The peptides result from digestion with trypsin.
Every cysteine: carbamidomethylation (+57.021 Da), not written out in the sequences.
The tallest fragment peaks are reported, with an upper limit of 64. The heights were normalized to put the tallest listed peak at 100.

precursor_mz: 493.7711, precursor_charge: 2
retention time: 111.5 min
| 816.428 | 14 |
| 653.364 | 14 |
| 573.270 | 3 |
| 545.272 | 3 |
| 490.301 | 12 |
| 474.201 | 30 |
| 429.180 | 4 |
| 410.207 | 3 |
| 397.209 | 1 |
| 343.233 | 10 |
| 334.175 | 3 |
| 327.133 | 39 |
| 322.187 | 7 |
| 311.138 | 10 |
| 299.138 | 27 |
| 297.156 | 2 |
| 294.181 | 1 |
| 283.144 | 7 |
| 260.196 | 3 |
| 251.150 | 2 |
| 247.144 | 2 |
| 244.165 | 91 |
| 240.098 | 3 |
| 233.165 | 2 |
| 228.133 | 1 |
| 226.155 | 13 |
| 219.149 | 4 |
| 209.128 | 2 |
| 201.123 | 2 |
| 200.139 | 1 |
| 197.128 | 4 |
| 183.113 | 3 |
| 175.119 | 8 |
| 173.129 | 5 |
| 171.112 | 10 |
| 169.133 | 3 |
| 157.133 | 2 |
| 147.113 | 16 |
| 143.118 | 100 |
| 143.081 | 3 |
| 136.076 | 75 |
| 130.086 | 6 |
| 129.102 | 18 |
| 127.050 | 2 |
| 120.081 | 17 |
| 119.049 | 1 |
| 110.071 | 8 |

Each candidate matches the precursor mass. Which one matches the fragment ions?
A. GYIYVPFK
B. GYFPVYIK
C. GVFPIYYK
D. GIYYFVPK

Option D, GIYYFVPK. Matched b and y fragment ions: 5 for A, 2 for B, 1 for C and 8 for D.

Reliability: 99%
Interpreted peaks:
F immonium	120.081
y1-H2O	129.102
y1-NH3	130.086
Y immonium	136.076
a2	143.118
y1	147.113
internal-VP-CO	169.133
b2	171.112
internal-VP	197.128
internal-FV-CO	219.149
y2-H2O	226.155
y2	244.165
internal-FV	247.144
internal-YF-CO	283.144
internal-YY-CO	299.138
internal-YF	311.138
internal-YY	327.133
b3	334.175
y3	343.233
internal-YFV	410.207
internal-YYF	474.201
y4	490.301
internal-YYFV	573.270
y5	653.364
y6	816.428